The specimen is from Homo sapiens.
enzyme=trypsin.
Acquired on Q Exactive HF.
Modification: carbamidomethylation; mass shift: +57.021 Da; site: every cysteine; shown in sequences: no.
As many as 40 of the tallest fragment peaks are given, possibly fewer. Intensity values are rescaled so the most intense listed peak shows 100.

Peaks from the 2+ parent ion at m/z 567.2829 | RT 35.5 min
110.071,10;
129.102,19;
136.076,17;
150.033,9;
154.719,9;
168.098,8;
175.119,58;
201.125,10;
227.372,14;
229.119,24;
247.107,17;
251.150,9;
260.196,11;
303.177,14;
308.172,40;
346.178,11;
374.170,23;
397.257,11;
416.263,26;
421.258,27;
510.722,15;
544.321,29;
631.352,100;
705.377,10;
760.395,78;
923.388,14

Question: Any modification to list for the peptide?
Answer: Nope.

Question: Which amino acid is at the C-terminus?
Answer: Arginine, i.e. R.

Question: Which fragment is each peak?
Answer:
- y1, 175.119
- y2, 303.177
- y3, 416.263
- y4, 544.321
- y5, 631.352
- y6, 760.395
- b4, 374.170

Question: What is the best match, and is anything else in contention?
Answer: {"STNAESQLQR": 0.99}